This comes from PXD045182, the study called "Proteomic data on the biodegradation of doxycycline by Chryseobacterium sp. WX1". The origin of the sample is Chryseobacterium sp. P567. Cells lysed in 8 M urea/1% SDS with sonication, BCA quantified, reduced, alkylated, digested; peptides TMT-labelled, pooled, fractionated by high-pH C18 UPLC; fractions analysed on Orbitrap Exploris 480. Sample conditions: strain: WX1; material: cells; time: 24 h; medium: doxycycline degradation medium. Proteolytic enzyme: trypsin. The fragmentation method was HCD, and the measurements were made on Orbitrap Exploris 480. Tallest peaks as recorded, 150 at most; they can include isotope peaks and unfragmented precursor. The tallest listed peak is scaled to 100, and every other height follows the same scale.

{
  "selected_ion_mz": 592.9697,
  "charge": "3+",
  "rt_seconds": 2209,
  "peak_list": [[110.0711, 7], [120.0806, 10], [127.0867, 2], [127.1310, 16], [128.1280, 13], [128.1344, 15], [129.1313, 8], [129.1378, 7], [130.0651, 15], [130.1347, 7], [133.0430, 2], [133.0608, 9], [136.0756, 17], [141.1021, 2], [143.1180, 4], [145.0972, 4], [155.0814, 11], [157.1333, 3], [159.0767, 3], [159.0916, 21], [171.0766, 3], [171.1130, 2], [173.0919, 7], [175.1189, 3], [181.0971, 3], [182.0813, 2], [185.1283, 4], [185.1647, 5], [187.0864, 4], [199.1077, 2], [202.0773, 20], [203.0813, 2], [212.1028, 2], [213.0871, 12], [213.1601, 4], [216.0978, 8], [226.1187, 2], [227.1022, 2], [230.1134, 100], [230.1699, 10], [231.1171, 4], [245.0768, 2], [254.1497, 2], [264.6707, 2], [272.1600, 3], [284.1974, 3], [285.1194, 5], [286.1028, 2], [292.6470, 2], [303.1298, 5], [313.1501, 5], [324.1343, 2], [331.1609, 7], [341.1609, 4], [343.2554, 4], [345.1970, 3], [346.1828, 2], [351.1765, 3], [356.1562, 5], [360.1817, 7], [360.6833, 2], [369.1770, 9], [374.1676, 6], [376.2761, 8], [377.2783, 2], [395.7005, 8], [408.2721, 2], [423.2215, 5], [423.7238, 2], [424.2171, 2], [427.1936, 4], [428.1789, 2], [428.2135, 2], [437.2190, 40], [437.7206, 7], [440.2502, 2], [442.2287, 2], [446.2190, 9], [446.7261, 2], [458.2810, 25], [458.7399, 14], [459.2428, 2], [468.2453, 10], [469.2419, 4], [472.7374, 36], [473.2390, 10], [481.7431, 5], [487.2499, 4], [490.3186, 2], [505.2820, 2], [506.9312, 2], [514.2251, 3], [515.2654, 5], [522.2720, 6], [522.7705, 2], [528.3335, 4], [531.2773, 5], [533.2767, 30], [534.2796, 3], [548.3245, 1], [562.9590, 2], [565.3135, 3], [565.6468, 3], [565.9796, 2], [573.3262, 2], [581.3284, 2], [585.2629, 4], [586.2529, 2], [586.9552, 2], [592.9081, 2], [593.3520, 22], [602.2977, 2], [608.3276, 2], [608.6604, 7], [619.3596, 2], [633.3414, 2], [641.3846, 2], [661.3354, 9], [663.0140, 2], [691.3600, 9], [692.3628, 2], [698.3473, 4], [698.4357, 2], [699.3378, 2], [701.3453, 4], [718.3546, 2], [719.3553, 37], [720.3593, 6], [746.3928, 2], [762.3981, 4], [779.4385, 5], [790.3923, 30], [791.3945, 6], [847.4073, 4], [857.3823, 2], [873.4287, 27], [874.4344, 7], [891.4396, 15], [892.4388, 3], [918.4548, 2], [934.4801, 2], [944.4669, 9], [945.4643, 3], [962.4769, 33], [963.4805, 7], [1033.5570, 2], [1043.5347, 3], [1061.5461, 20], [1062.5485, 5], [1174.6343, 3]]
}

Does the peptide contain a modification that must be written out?
Yes. Mods: a TMT 6/10/11-plex tag on the N-terminus.

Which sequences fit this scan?
[TMT6plex]-DTSWATAVIASNTPN
Conf.: very strong, 99%

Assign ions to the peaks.
230.1134 y2, 719.3553 b4, 962.4769 b7, 790.3923 b5, 533.2767 b3, 873.4287 b6-H2O, 159.0916 immonium W, 1061.5461 b8, 127.1310 tag reporter, 891.4396 b6, 128.1344 tag reporter, 128.1280 tag reporter, 213.0871 y2-NH3, 155.0814 internal AT-H2O, 230.1699 cleaved tag, 133.0608 y1, 944.4669 b7-H2O, 691.3600 a4, 216.0978 internal NT, 129.1313 tag reporter, 130.1347 tag reporter, 963.4805 b7 iso1, 874.4344 b6-H2O iso1, 331.1609 y3, 129.1378 tag reporter, 173.0919 internal AT, 720.3593 b4 iso1, 791.3945 b5 iso1, 374.1676 internal ASNT, 303.1298 internal SNT, 313.1501 y3-H2O, 515.2654 b3-H2O, 1062.5485 b8 iso1, 285.1194 internal SNT-H2O, 185.1647 internal VI-CO, 701.3453 b4-H2O, 185.1283 internal IA, 427.1936 y4-H2O, 585.2629 y6-H2O, 145.0972 internal AT-CO, 231.1171 y2 iso1, 213.1601 internal VI, 762.3981 a5, 698.3473 y7-H2O, 143.1180 internal AV-CO, 272.1600 internal TAV, 1043.5347 b8-H2O, 534.2796 b3 iso1, 345.1970 b1, 1174.6343 b9, 157.1333 internal IA-CO, 945.4643 b7-H2O iso1, 892.4388 b6 iso1, 181.0971 internal TP-H2O, 159.0767 internal AS, 284.1974 internal AVI, 514.2251 y5-H2O, 254.1497 internal TAV-H2O, 199.1077 internal TP, 934.4801 a7, 171.1130 internal AV, 212.1028 y2-H2O, 692.3628 a4 iso1, 505.2820 a3, 1033.5570 a8, 428.1789 y4-NH3

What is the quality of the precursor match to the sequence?
Error -1.1 ppm vs. calculated m/z 592.9704.

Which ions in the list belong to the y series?
y1, y2 and y3.